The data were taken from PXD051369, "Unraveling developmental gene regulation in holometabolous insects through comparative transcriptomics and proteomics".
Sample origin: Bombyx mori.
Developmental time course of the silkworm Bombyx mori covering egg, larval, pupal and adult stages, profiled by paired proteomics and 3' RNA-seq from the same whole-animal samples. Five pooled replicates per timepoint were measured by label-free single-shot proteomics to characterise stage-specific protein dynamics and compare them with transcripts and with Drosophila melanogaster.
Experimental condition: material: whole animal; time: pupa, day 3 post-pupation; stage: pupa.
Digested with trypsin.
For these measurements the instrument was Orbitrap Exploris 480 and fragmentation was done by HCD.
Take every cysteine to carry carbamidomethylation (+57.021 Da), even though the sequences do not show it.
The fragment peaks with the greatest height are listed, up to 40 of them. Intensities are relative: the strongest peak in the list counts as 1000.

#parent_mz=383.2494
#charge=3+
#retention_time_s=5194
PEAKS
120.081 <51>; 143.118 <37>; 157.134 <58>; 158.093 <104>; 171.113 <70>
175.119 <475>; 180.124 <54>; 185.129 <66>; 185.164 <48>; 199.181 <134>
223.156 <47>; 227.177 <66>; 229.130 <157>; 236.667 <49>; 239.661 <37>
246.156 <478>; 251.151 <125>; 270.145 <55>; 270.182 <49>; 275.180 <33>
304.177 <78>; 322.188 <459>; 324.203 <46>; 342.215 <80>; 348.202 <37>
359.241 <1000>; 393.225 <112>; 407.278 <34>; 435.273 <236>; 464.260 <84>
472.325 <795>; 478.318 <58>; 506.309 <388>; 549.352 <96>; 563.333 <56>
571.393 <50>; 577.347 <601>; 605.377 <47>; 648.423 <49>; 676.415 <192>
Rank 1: ALHLAAVLLAR [0.99]
Modifications: none
Elemental formula: C53H94N16O12
Calculated monoisotopic mass: 1146.7237 Da
Bonds covered: 9 of 10
Peak assignments: 175.119 y1 | 246.156 y2 | 359.241 y3 | 180.124 y3²⁺ | 472.325 y4 | 236.667 y4²⁺ | 571.393 y5 | 185.129 b2 | 322.188 b3 | 435.273 b4 | 506.309 b5 | 577.347 b6 | 676.415 b7 | 158.093 y1-NH3 | 229.130 y2-NH3 | 342.215 y3-NH3 | 304.177 b3-H2O | 157.134 a2 | 407.278 a4 | 478.318 a5 | 549.352 a6 | 648.423 a7 | 143.118 internal-AV-CO | 171.113 internal-AV | 199.181 internal-LL-CO | 223.156 internal-LH-CO | 227.177 internal-LL | 251.151 internal-LH | 393.225 internal-HLAA